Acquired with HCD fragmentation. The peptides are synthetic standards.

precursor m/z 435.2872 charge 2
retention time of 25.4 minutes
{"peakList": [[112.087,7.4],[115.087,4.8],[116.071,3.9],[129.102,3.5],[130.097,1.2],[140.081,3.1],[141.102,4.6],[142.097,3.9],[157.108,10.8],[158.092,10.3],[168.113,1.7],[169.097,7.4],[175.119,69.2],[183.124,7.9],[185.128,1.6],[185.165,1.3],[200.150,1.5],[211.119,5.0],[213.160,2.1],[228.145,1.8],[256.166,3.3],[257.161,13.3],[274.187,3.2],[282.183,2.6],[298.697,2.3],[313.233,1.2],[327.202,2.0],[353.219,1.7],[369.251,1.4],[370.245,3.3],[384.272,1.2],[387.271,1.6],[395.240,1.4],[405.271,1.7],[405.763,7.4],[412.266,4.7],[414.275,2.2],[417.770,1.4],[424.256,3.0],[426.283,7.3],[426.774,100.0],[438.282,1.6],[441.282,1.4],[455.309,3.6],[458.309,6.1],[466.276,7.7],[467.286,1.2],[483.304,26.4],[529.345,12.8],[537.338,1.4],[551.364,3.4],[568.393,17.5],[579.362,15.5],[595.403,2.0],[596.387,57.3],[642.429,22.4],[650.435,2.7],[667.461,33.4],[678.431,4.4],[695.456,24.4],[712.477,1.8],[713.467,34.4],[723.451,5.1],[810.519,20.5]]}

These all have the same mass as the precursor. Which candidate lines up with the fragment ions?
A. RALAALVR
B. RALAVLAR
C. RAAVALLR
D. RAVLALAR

A = RALAALVR. Matched b and y ions: 13 for A, 9 for B, 5 for C and 6 for D.

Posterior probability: 0.99
Matched peaks: 426.774 -> parent-NH3²⁺, 175.119 -> y1, 596.387 -> b6, 713.467 -> y7, 667.461 -> a7, 483.304 -> b5, 695.456 -> b7, 642.429 -> y6, 568.393 -> a6, 579.362 -> b6-NH3, 257.161 -> y2-NH3, 529.345 -> y5, 157.108 -> y1-H2O, 158.092 -> y1-NH3, 466.276 -> b5-NH3, 112.087 -> R-NH3 immonium, 426.283 -> parent-H2O²⁺, 458.309 -> y4, 211.119 -> b2-NH3, 412.266 -> b4, 678.431 -> b7-NH3, 455.309 -> a5, 256.166 -> internal ALA, 370.245 -> y3-NH3, 274.187 -> y2, 298.697 -> b6²⁺, 213.160 -> internal LV, 327.202 -> internal ALAA, 228.145 -> b2, 185.128 -> internal AL, 387.271 -> y3, 200.150 -> a2, 441.282 -> y4-NH3, 369.251 -> internal LAAL, 395.240 -> b4-NH3, 185.165 -> internal LV-CO, 313.233 -> a3, 384.272 -> a4